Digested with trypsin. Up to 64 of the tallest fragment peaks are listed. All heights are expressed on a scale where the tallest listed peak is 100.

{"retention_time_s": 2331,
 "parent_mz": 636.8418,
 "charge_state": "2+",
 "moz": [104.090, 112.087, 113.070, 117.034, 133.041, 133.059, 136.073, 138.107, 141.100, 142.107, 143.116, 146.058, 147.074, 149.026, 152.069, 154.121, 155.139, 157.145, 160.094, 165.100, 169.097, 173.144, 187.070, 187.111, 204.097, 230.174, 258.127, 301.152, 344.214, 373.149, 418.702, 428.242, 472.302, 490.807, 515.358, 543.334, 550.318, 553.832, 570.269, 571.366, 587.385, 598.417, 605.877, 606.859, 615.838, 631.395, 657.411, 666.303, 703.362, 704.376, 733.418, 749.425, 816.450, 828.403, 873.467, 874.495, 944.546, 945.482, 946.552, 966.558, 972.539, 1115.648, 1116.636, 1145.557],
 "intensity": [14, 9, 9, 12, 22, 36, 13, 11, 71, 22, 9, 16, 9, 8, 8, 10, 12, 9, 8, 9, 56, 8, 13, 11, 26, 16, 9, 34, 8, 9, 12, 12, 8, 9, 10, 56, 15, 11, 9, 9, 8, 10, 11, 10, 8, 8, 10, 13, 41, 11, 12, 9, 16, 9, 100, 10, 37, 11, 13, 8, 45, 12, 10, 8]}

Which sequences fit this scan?
[TMT6plex]-EAIC[Carbamidomethyl]IGVPAN (confident, 99%)

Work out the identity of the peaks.
* 133.059 = y1
* 204.097 = y2
* 301.152 = y3
* 543.334 = b3
* 703.362 = b4
* 816.450 = b5
* 873.467 = b6
* 972.539 = b7
* 187.070 = y2-17
* 944.546 = a7
* 133.041 = immonium C(cam)

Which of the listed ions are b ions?
b3, b4, b5, b6 and b7.

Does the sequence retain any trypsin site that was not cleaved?
Zero.